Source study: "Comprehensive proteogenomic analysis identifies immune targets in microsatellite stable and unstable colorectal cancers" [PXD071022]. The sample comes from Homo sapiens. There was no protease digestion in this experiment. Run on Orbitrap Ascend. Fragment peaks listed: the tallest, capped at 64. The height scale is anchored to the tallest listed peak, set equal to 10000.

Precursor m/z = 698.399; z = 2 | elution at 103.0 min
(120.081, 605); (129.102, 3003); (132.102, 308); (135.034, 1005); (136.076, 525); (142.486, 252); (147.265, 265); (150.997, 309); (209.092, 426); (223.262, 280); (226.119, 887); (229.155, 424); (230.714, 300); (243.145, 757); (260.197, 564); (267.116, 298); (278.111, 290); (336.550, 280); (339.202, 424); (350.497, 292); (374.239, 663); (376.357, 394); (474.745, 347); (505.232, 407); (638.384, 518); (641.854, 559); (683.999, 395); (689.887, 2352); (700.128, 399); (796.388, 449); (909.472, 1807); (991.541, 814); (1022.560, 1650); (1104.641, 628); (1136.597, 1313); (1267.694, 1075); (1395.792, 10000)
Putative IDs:
#1 KYLDEFLLNKI: 0.99
Mods: none
Chemical formula: C67H106N14O18
Calculated mass: 1394.7810 Da
Intensity explained: 66%
Protein: Unconventional myosin-IXb (MYO9B, Q13459)
Position in protein: 1512-1522
Organism: Homo sapiens
Neutral mass: 1394.783 Da
Order taken from the database: D4-F6
Peaks accounted for: imm. F 120.081; y1 132.102; imm. Y 136.076; y2 260.197; y3 374.239; int(LDEF) 505.232; parent-NH3^2 689.887; b6 796.388; b7 909.472; y8 991.541; b8 1022.560; y9 1104.641; b9 1136.597; y10 1267.694; parent 1395.792